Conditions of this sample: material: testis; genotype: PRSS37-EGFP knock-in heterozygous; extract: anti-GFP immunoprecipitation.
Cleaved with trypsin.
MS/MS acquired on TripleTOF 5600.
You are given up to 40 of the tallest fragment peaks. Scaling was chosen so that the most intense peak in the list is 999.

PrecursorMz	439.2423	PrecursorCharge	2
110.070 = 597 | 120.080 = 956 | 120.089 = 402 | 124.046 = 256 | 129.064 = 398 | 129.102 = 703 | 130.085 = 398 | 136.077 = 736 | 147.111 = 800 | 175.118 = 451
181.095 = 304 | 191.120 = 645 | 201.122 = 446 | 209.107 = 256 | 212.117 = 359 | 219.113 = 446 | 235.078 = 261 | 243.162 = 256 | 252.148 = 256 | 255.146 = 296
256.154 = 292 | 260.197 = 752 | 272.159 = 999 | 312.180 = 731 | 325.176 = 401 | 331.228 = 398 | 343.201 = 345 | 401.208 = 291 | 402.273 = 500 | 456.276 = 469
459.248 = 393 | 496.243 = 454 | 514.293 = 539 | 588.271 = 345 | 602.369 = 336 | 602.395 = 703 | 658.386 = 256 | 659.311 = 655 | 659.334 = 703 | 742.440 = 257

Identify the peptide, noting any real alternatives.
AGM[Oxidation]SLAALK 99%

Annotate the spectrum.
147.11: y1
260.20: y2
331.23: y3
402.27: y4
602.40: y6
129.06: b2
129.10: y1-H2O
130.09: y1-NH3
742.44: y8-CH4SO
272.16: int SLA

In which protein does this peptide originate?
Histone H1t (H1-6, Q07133), residues 57 to 65 (other genes whose proteins hold it: 1).

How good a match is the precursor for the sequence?
Calc. m/z 439.2442, error -4.4 ppm.

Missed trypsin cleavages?
No.